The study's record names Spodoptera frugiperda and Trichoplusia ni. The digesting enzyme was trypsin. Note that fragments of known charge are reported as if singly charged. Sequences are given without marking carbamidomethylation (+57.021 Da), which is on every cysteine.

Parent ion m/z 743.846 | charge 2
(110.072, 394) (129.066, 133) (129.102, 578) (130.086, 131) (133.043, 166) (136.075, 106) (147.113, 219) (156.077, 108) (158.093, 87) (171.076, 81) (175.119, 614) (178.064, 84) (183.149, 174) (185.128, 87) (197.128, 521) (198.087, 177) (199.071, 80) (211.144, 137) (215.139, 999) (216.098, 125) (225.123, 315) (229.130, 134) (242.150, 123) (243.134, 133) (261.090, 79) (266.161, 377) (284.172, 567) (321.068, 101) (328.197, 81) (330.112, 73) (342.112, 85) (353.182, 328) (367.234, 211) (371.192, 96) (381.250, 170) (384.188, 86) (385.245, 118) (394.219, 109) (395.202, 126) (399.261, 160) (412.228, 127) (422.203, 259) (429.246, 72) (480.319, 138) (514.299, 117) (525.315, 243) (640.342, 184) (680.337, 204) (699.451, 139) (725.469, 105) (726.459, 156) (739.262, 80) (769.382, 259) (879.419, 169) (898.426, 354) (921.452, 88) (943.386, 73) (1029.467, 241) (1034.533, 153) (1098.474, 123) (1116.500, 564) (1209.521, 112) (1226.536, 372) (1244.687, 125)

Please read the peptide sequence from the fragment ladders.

The precursor ion (m/z 743.846, charge 2+) has a neutral mass of 1485.677 Da.

y series | from C-terminus | start H2O + H+ (19.018):
y1 147.113: +128.095 = K
y2 284.172: +137.059 = H
y3 412.228: +128.056 = Q
y4 525.315: +113.087 = L/I
y5 640.342: +115.027 = D
y6 769.382: +129.040 = E
y7 898.426: +129.044 = E
y8 1029.467: +131.041 = M
y9 1116.500: +87.033 = S
Final y -> MH+: 370.18 = an unassigned stretch

The b ladder begins at 1.007 (a proton) and is read from the N-terminus:
b2 243.134: +242.127 = a gap (could be E + L/I, or K + N, in either order)
b3 371.192: +128.058 = Q

From these steps alone: <gap 242.127>QSMEEDLQHK. Leu and Ile weigh the same, so both are written L.

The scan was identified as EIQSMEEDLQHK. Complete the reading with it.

The gap of 242.127 is EI, calculated 242.127.
The whole peptide comes to 1485.677 Da, against 1485.677 measured.

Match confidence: very strong
Fragment ions: 110.072 H immonium, 129.102 y1-H2O, 130.086 y1-NH3, 147.113 y1, 198.087 int QS-H2O, 215.139 a2, 216.098 int QS, 225.123 b2-H2O, 242.150 int IQ, 243.134 b2, 261.090 int ME, 266.161 y2-H2O, 284.172 y2, 353.182 b3-H2O, 371.192 b3, 394.219 y3-H2O, 395.202 y3-NH3, 412.228 y3, 525.315 y4, 640.342 y5, 769.382 y6, 898.426 y7, 1029.467 y8, 1116.500 y9, 1226.536 y10-H2O